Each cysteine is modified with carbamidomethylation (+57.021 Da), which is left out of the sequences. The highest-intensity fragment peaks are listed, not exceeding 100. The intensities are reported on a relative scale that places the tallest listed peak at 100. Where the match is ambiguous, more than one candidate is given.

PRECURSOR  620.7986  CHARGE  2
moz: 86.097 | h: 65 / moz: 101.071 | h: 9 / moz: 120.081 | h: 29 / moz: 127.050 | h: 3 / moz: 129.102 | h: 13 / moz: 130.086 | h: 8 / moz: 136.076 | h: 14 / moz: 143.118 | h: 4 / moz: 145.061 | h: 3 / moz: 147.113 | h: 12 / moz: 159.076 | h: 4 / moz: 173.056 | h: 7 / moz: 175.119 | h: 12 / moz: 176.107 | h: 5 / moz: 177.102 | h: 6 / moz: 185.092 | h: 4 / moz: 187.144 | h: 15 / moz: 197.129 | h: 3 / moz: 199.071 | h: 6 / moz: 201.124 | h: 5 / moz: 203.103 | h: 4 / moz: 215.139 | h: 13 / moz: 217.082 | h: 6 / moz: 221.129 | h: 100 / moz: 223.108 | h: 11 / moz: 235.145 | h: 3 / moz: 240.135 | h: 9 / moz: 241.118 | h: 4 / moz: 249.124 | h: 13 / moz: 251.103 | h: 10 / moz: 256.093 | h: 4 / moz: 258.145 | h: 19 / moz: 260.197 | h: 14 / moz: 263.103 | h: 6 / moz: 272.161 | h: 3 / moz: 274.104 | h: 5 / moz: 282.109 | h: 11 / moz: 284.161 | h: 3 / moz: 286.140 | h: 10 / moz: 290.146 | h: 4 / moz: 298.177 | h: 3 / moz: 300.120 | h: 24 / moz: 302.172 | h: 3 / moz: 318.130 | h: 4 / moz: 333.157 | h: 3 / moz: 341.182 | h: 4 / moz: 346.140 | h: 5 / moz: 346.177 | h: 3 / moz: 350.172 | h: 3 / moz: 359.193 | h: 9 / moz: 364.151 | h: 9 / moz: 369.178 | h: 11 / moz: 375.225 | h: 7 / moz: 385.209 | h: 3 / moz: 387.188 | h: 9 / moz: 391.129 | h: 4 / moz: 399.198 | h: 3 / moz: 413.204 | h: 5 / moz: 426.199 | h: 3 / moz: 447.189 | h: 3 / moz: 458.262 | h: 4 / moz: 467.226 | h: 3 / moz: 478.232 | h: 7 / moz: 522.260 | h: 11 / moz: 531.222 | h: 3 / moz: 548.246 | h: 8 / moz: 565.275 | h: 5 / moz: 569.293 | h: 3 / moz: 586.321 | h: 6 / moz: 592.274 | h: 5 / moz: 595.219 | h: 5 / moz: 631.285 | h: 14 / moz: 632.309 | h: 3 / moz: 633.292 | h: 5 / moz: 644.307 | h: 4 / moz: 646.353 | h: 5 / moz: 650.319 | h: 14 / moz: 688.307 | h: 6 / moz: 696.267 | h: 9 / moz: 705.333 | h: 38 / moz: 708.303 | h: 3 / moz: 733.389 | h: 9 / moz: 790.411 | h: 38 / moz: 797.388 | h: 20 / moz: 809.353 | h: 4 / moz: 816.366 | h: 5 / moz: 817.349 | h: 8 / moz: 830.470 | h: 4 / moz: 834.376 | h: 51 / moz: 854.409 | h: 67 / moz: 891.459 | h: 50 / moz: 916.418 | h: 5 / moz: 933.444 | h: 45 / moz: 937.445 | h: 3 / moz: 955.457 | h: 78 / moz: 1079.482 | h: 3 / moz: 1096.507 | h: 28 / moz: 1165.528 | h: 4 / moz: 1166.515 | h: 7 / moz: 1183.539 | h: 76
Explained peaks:
imm L/I: 86.097
imm Q: 101.071
imm F: 120.081
y1-H2O: 129.102
y1-NH3: 130.086
a2: 145.061
y1: 147.113
b2: 173.056
a3: 258.145
y2: 260.197
internal GIT: 272.161
b3: 286.140
internal GFQ: 333.157
a4: 359.193
b4-H2O: 369.178
y3: 375.225
b4: 387.188
internal QM[Oxidation]D: 391.129
y6^2+: 399.198
b5-H2O: 426.199
y4-CH4SO: 458.262
y8^2+: 478.232
y4: 522.260
y5-CH4SO: 586.321
y5-H2O: 632.309
y5-NH3: 633.292
y5: 650.319
y6-CH4SO: 733.389
y7-CH4SO: 790.411
y6: 797.388
y7: 854.409
y8-CH4SO: 891.459
y8-H2O: 937.445
y8: 955.457
Likeliest peptide: N[Deamidated]GITGFQM[Oxidation]DIK
Confidence in the match: firm
Chemical formula: C53H85N13O19S
Theoretical neutral mass: 1239.5805 Da
Precursor error: +1.7 ppm
Cleavages seen: 9 of 10
Measured neutral mass: 1239.583 Da
Residues whose order the peaks leave open: N1-G2

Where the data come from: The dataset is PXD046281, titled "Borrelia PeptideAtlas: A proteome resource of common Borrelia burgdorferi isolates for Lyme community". The biological material was derived from Borreliella burgdorferi. Conditions of this sample: run type: fraction series; strain: B31-5A4; extract: total proteome, high pH reversed-phase fractionation; fraction: fraction 2.